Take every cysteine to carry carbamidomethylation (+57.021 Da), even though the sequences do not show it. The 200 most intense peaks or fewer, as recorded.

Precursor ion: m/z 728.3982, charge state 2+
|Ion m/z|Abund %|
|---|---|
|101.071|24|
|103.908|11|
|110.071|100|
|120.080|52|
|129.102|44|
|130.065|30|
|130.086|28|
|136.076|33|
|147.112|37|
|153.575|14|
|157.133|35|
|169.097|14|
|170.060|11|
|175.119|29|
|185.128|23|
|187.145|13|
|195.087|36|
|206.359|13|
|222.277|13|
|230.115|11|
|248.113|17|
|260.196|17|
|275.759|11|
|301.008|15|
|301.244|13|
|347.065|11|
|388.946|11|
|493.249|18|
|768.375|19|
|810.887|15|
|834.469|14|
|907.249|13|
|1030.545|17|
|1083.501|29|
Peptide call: HGAQVFAGLSDLLK
Conf.: 90%
Alternative assignments: n/a
PTMs: none
Chemical formula: C66H106N18O19
Theoretical neutral mass: 1454.7882 Da
Bonds covered: 5 of 13
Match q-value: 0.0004
Source protein: Putative Oxidoreductase, Gfo/Idh/MocA family (NITMOv2_3534, A0A0K2GG66)
Protein positions: 48-61
Taxon: Nitrospira moscoviensis
Measured neutral mass: 1454.782 Da
Explained peaks: 110.071 immonium H; 120.080 immonium F; 129.102 y(1)-H2O; 147.112 y(1); 195.087 b(2); 130.086 y(1)-NH3; 101.071 immonium Q; 768.375 b(8); 493.249 b(5); 260.196 y(2); 248.113 b(3)-H2O

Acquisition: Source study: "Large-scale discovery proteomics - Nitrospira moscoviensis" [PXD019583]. The sample was obtained from Nitrospira moscoviensis. Proteins were digested with trypsin. Measured on Q Exactive.